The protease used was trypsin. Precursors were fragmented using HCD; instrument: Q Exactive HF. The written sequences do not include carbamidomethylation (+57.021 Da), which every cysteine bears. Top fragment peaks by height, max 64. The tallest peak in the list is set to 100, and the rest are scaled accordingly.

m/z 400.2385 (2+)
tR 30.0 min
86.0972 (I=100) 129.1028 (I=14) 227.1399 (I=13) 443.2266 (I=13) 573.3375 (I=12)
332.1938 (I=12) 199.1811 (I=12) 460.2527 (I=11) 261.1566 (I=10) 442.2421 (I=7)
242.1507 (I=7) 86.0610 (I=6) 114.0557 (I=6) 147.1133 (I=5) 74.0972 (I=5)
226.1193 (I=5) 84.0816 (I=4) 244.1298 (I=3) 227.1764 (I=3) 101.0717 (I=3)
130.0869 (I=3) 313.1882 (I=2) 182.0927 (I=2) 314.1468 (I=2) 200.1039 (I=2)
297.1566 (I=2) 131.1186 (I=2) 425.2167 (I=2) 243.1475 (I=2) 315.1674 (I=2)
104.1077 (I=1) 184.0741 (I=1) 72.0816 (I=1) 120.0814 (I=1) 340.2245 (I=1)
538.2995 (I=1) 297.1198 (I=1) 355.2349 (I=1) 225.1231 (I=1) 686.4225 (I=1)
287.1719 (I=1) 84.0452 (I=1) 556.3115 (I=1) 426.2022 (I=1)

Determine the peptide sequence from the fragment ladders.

The precursor ion at m/z 400.2385 carries charge 2+, so its neutral mass is 798.462 Da.

y series, C-terminal residue first, counted from water plus a proton (19.018):
y1 147.1133: +128.0955 = K
y2 261.1566: +114.0433 = N
y3 332.1938: +71.0372 = A
y4 460.2527: +128.0589 = Q
y5 573.3375: +113.0848 = L/I
y6 686.4225: +113.0850 = L/I
Gap from the last y ion to MH+: 113.05 = A with the terminal +42.01

b ladder as read from the N-terminus, with a proton (1.007) as the base:
b1 114.0557: +113.0484 = A with the terminal +42.01
b2 227.1399: +113.0842 = L/I
b3 340.2245: +113.0846 = L/I

Answer: the peptide is (+42.01)-ALLQANK, with calculated mass 798.460 Da. Note that the steps do not separate L from I.

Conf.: high, 99%
Fragment assignments:
- 147.11: y1
- 261.16: y2
- 332.19: y3
- 460.25: y4
- 573.34: y5
- 287.17: y5++
- 686.42: y6
- 114.06: b1
- 227.14: b2
- 340.22: b3
- 129.10: y1-H2O
- 130.09: y1-NH3
- 243.15: y2-H2O
- 244.13: y2-NH3
- 315.17: y3-NH3
- 442.24: y4-H2O
- 443.23: y4-NH3
- 556.31: y5-NH3
- 86.06: a1
- 199.18: internal LL-CO
- 200.10: internal QA
- 227.18: internal LL
- 242.15: internal LQ
- 313.19: internal LQA
- 314.15: internal QAN
- 355.23: internal LLQ
- 84.05: Imm-Q-NH3
- 84.08: Imm-K-NH3
- 86.10: Imm-L/I
- 101.07: Imm-Q